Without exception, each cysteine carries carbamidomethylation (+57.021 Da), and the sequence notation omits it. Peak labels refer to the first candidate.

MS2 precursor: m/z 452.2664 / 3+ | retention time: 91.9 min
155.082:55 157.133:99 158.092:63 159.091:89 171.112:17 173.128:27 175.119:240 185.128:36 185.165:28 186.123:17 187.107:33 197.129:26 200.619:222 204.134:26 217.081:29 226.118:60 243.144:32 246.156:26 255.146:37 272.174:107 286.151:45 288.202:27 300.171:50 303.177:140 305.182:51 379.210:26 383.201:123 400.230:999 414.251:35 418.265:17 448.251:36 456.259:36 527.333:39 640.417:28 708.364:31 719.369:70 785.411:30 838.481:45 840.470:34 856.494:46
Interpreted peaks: internal-PG = 155.082, y1-NH3 = 158.092, imm W = 159.091, y1 = 175.119, internal-VP = 197.129, y4(2+) = 200.619, internal-DT = 217.081, internal-PGA = 226.118, y2 = 246.156, internal-WI-CO = 272.174, y3-NH3 = 286.151, internal-WI = 300.171, y3 = 303.177, y4-NH3 = 383.201, y4 = 400.230, b3 = 414.251, b4 = 527.333, b5 = 640.417, b7-H2O = 838.481, b7 = 856.494
Proposed sequence: VKWILDTVPGAR
Confidence: 0.99
Close rivals: nothing close
PTMs: none
Elemental formula: C63H103N17O16
Calculated monoisotopic mass: 1353.7769 Da
Explained intensity: 78%
Bond coverage: 8 of 11
Species: Ruegeria pomeroyi
Precursor neutral mass: 1353.777 Da
Order taken from the database: V1-W3, D6-T7

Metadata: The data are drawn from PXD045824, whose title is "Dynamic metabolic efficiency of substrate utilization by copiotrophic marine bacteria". Organisms in this study: Alteromonas macleodii and Ruegeria pomeroyi DSS-3. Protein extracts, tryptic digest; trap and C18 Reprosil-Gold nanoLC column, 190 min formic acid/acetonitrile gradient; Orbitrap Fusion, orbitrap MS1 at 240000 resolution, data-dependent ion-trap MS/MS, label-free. Sample details: strain: DSS-3; material: cells; medium: acetate. The digestion used trypsin. The mass spectrometer was Orbitrap Fusion.